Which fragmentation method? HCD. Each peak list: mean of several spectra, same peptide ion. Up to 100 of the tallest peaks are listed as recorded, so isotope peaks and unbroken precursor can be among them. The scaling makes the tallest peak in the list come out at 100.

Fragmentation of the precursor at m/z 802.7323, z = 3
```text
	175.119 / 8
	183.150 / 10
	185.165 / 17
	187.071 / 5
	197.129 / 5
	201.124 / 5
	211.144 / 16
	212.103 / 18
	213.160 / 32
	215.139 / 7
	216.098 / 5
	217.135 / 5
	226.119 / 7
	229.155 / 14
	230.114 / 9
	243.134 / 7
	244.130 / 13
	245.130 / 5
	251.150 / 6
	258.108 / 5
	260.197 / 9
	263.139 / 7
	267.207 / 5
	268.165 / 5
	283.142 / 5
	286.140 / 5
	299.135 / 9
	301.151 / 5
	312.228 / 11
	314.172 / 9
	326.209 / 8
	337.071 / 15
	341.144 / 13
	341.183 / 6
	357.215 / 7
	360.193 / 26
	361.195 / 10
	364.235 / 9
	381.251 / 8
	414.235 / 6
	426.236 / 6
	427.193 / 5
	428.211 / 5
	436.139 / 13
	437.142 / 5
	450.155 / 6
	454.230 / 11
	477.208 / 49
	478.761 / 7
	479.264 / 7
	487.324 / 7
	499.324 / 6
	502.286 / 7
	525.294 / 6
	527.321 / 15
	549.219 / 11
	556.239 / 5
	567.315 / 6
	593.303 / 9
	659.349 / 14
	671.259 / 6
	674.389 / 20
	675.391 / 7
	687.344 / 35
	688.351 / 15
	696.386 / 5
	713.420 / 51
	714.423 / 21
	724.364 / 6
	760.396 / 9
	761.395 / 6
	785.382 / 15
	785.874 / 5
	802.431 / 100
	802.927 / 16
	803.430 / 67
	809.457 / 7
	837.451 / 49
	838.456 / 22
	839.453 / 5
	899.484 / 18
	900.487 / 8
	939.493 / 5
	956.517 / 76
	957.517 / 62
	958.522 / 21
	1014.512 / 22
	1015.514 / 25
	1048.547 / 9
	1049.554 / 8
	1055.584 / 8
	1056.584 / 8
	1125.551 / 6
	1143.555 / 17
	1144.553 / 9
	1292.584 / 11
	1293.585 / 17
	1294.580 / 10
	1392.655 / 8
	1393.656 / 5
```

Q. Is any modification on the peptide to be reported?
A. No, none to report.

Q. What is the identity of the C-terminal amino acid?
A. It is lysine (K).

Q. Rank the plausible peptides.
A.
1. KGDLIFYPNSQEDGEPENILK: 99%

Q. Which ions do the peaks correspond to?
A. 260.197 y2 | 283.142 b3-H2O | 286.140 internal GDL | 299.135 internal PNS | 301.151 b3 | 341.144 internal PEN | 357.215 y6(2+) | 414.235 b4 | 427.193 internal PNSQ | 454.230 internal PENI | 487.324 y4 | 499.324 a5 | 527.321 b5 | 556.239 internal PNSQE | 567.315 internal PENIL | 671.259 internal PNSQED | 674.389 b6 | 675.391 b6 isotope | 713.420 y6 | 714.423 y6 isotope | 809.457 a7 | 837.451 b7 | 838.456 b7 isotope | 839.453 b7 2nd isotope | 899.484 y8 | 900.487 y8 isotope | 1014.512 y9 | 1015.514 y9 isotope | 1048.547 b9 | 1049.554 b9 isotope | 1125.551 y10-H2O | 1143.555 y10 | 1144.553 y10 isotope